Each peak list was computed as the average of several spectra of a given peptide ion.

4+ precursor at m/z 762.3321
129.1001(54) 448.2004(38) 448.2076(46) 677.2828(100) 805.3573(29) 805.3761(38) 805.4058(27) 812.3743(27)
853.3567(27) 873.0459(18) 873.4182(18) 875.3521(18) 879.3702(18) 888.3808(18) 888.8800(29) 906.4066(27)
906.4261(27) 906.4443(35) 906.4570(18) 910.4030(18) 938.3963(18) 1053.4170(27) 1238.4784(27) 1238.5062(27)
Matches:
* AETKDMFDDANGKSEGLSDETKNDDGEK (0.90)
Mods: none; Theoretical neutral mass: 3045.2993 Da; Intensity explained: 60%; Backbone bonds with an ion: 9 of 27
Identified fragments:
677.2828: y6+
129.1001: y1-H2O+
448.2004: y4+
805.3761: y7+
805.3573: b7-H2O+
812.3743: y15++
906.4066: y8+
1053.4170: b9+
1238.5062: b11+
873.0459: y24+++
888.3808: y8-H2O+
910.4030: a8+
938.3963: b8+

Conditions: Species sampled: Zea mays. The experiment used CID for fragmentation.